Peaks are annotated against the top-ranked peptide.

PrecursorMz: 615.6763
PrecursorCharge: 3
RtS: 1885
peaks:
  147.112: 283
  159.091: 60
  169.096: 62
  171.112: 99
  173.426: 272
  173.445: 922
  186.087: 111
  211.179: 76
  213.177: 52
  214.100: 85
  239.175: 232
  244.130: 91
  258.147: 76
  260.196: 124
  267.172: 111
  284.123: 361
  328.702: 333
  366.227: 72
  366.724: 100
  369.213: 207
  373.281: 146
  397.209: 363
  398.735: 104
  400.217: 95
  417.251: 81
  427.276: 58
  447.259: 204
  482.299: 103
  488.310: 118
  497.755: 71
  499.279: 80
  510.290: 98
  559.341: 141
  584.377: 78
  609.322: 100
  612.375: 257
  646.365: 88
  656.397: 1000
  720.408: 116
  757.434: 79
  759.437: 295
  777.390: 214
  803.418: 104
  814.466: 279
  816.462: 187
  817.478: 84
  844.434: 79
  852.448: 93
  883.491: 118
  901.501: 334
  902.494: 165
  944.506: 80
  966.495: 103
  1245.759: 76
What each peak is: 147.11 y1; 260.20 y2; 373.28 y3; 488.31 y4; 559.34 y5; 656.40 y6; 328.70 y6++; 757.43 y7; 814.47 y8; 901.50 y9; 171.11 b2; 612.38 b6; 759.44 b7; 816.46 b8; 944.51 b9; 398.74 y8-H2O++; 883.49 y9-H2O; 400.22 b8-NH3++; 584.38 a6; 169.10 PA internal; 186.09 GQ internal; 244.13 KD internal; 284.12 PAD internal; 397.21 PADL internal; 510.29 PADLL internal
Hits:
1) IGVKDVFGQSGTPADLLK (99%)
Modifications: none
Error: +1.5 ppm
Matched intensity: 56%
Backbone bonds with an ion: 13 of 17
Source protein: Transketolase, central and C-terminal (Sedoheptulose-7-phosphate:D-glyceraldehyde-3-phosphate glycolaldehydetransferase) (tkt', Q185J5)
Residues: 272-289
Protein's organism: Clostridioides difficile

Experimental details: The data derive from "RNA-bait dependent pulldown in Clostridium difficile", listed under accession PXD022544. The sample comes from Clostridioides difficile 630. Recorded for this sample: strain: 630; material: cell lysate; extract: RNA-bait pull-down eluate (streptavidin beads). The protease here was trypsin. The measurements used Orbitrap Fusion as the mass spectrometer and HCD for fragmentation.